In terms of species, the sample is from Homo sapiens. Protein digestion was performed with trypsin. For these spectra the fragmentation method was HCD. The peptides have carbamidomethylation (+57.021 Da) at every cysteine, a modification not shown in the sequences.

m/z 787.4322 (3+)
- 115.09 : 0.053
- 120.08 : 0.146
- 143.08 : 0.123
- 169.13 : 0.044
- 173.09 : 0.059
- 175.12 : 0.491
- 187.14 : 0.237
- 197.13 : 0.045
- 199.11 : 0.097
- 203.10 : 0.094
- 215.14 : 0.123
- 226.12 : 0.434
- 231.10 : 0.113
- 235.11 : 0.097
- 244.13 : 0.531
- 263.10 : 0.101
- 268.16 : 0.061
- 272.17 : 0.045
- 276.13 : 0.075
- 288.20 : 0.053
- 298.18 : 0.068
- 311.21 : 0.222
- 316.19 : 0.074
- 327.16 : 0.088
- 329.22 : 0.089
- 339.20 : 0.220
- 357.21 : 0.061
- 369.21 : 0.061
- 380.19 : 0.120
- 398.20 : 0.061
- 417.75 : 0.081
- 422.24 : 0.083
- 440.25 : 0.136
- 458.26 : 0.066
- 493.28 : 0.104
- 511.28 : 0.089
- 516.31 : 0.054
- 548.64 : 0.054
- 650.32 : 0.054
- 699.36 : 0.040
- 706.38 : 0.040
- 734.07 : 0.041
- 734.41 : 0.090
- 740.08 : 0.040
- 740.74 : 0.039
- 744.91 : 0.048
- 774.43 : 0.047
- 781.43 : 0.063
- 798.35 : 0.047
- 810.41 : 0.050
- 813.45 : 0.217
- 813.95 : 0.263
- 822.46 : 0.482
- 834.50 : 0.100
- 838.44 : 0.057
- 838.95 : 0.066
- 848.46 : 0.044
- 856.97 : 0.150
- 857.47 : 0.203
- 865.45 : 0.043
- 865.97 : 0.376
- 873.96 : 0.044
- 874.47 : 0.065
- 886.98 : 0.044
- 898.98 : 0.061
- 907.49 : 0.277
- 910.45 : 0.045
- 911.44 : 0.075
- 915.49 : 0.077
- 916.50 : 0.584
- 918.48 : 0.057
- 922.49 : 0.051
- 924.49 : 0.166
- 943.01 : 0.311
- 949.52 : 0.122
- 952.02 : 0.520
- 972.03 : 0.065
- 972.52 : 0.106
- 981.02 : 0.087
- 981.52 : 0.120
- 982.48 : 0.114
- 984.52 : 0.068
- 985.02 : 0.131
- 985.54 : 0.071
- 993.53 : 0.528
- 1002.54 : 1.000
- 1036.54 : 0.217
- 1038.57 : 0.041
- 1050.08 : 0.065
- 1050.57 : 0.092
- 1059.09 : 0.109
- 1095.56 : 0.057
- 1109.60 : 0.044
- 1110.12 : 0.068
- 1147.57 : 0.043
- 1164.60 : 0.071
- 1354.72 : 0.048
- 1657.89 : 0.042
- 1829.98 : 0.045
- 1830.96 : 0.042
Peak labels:
175.12 → y1 +R
834.50 → y6
417.75 → y6++
822.46 → y14++
865.97 → y15++ +S
916.50 → y16++ +T
952.02 → y17++ +A
1002.54 → y18++ +T
1059.09 → y19++ +I
1109.60 → y20++ +T
740.08 → y20+++
143.08 → b2 +AA
244.13 → b3 +T
357.21 → b4 +I
458.26 → b5 +T
813.45 → y14-H2O++
813.95 → y14-NH3++
856.97 → y15-H2O++
857.47 → y15-NH3++
907.49 → y16-H2O++
943.01 → y17-H2O++
993.53 → y18-H2O++
1050.08 → y19-H2O++
1050.57 → y19-NH3++
226.12 → b3-H2O
339.20 → b4-H2O
440.25 → b5-H2O
511.28 → b6-H2O
699.36 → b8-H2O
115.09 → a2
329.22 → a4
781.43 → prec-H2O+++
173.09 → int AT
187.14 → int TI-CO
197.13 → int TI-H2O
215.14 → int TI
298.18 → int TIT-H2O
316.19 → int TIT
120.08 → immonium F
First choice: AATITATSPGALWGLDRVTFRR 0.90
Mods: none; Calculated mass: 2359.2761 Da; Cleavages seen: 9 of 21; Protein: cAMP-dependent protein kinase type II-beta regulatory subunit (PRKAR2B, P31323); Protein positions: 233-254; Observed mass: 2359.275 Da